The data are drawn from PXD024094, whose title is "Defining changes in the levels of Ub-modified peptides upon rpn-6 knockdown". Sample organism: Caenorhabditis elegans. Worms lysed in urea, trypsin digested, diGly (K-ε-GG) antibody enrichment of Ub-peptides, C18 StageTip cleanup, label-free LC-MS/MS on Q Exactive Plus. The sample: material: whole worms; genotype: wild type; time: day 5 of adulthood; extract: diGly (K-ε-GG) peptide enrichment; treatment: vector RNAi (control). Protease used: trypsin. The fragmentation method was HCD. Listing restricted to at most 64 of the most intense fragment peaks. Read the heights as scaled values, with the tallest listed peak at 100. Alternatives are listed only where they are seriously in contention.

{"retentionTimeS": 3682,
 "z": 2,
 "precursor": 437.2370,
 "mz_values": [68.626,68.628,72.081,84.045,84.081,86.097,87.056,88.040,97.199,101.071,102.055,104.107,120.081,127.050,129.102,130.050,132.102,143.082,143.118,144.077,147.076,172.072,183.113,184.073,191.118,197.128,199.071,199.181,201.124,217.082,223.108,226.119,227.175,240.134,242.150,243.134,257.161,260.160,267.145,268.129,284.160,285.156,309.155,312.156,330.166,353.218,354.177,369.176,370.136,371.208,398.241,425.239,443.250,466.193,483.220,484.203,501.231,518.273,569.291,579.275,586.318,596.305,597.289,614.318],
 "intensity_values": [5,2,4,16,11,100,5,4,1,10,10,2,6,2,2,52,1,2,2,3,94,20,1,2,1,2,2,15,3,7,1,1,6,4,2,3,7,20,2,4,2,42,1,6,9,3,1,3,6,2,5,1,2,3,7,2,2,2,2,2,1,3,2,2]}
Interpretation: NGLISELQ - 50%; else NGLISEIQ - 50%
Leucine and isoleucine cannot be told apart here.
Observed mass: 872.459 Da
Peak identities for the first candidate: {"86.097": "immonium L/I", "147.076": "y1", "130.050": "y1-17", "285.156": "b3", "260.160": "y2", "172.072": "b2", "84.045": "immonium E-18", "199.181": "internal LI-28", "102.055": "immonium E", "101.071": "immonium Q", "330.166": "internal ISE", "217.082": "internal SE", "257.161": "a3", "227.175": "internal LI", "312.156": "internal ISE-18", "87.056": "a1", "398.241": "b4", "268.129": "b3-17", "243.134": "y2-17", "596.305": "b6-18", "201.124": "internal IS", "144.077": "a2", "443.250": "internal LISE", "267.145": "b3-18", "199.071": "internal SE-18", "597.289": "b6-17", "242.150": "y2-18", "614.318": "b6", "586.318": "a6", "183.113": "internal IS-18"}